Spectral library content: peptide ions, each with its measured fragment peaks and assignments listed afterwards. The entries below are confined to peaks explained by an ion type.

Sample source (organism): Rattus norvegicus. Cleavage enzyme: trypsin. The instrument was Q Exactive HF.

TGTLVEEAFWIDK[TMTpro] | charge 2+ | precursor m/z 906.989
120.081 49 imm F
159.092 12 imm W
242.113 30 b3-H2O
260.124 38 b3
305.214 18 tag ion
355.197 32 b4-H2O
373.208 19 b4
451.320 100 y1
454.266 11 b5-H2O
472.277 11 b5
566.347 88 y2
583.308 10 b6-H2O
679.431 86 y3
712.350 10 b7-H2O
783.386 14 b8-H2O
865.510 96 y4
1012.579 63 y5
1083.616 34 y6
1212.658 19 y7
1341.702 31 y8
Match probability: 99%

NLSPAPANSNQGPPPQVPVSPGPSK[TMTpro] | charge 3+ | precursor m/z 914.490
155.081 4 internal-GP
157.097 3 internal-SP-CO
169.134 7 internal-VP-CO
185.092 4 internal-SP
197.128 8 internal-VP
200.139 5 a2
226.119 3 internal-PQ
228.134 16 b2
256.129 5 internal-SPA
284.161 10 internal-PVS
315.167 6 b3
323.171 6 internal-PPQ
420.224 8 internal-PPPQ
422.242 6 internal-PPQV
451.320 14 y1
483.257 4 b5
519.293 8 internal-PPPQV
538.352 9 y2
635.405 35 y3
692.426 31 y4
789.479 100 y5
876.511 40 y6
1072.633 43 y8
1134.521 4 b12-NH3
1151.541 6 b12
1493.863 8 y12
1590.916 6 y13
Match probability: 99%

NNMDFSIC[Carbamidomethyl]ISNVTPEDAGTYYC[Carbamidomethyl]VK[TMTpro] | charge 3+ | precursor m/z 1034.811
120.081 7 imm F
136.076 27 imm Y
199.108 9 internal-TP
202.082 7 internal-SN
212.067 6 b2-NH3
227.103 10 internal-PE
229.093 22 b2
274.123 7 internal-IC[Carbamidomethyl]
342.130 33 internal-PED
360.134 7 b3
413.167 12 internal-PEDA
443.177 7 internal-TPED
451.320 100 y1
458.134 8 b4-NH3
475.160 15 b4
550.389 59 y2
571.236 8 internal-PEDAGT
622.230 7 b5
692.235 6 b6-NH3
709.262 7 b6
710.419 100 y3
804.329 10 b7-H2O
822.343 6 b7
873.482 95 y4
1036.547 45 y5
1137.597 16 y6
1194.615 30 y7
1265.653 13 y8
1380.683 9 y9
1395.605 7 b12
1588.766 20 y11-H2O
1606.775 45 y11
1707.824 12 y12
Match probability: 99%